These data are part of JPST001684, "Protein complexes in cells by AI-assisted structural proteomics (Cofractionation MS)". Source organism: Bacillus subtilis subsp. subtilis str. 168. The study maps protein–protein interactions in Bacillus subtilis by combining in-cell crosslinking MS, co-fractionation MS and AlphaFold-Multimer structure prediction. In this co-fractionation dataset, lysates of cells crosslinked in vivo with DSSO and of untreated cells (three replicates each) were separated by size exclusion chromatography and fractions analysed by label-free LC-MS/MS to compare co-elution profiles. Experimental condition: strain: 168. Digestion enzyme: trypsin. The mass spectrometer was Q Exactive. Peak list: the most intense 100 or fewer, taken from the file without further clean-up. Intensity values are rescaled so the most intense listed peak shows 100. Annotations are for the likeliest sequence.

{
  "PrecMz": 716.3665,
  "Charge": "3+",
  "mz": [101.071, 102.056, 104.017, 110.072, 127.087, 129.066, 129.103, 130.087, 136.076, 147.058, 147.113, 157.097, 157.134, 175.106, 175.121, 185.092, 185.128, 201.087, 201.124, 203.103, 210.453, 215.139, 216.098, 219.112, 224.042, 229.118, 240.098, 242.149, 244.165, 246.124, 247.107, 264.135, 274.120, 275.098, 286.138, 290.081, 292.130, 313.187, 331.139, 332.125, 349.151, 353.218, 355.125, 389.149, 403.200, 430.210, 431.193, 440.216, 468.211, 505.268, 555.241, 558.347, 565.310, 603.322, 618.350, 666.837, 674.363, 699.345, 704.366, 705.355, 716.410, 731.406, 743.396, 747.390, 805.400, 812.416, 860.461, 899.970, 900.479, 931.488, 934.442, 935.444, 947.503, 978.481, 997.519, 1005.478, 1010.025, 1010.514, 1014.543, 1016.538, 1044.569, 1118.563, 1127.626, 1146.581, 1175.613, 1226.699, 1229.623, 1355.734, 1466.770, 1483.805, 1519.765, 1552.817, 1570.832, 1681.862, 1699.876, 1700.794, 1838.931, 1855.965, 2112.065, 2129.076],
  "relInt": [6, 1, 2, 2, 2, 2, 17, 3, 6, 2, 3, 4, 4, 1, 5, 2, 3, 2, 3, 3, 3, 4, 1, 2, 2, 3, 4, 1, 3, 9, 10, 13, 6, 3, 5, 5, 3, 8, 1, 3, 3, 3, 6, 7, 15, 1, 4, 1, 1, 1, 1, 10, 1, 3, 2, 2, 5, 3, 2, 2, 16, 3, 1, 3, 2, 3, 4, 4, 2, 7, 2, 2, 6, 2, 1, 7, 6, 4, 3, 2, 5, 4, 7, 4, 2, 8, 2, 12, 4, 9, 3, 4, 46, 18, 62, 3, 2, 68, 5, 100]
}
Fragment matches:
175.121,y1
558.347,y4
1014.543,y8
1127.626,y9
1226.699,y10
1355.734,y11
1483.805,y12
1570.832,y13
1699.876,y14
899.970,y15^2+
1855.965,y16
1010.025,y17^2+
292.130,b2
349.151,b3
997.519,y8-NH3
1466.770,y12-NH3
1552.817,y13-H2O
1681.862,y14-H2O
1838.931,y16-NH3
274.120,b2-H2O
275.098,b2-NH3
331.139,b3-H2O
332.125,b3-NH3
430.210,b4-H2O
431.193,b4-NH3
978.481,b17-NH3^2+
101.071,a1
264.135,a2
129.103,GV-CO internal
157.097,GV internal
201.124,VE-CO internal
216.098,SQ internal
229.118,VE internal
286.138,GVE internal
102.056,imm. E
136.076,imm. Y
900.479,y15^2+ iso1
Sequence: QYGVESQEVLNQVDRLNR 99%
Modifications: none; Molecular formula: C90H147N29O32; Calculated monoisotopic mass: 2146.0767 Da; Mass error: +0.5 ppm; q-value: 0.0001; From protein: Protein YukE (yukE, C0SP85); Position in protein: 18-35; Species: Bacillus subtilis; Measured neutral mass: 2146.078 Da; Residues whose order the peaks leave open: N11-D14, R15-N17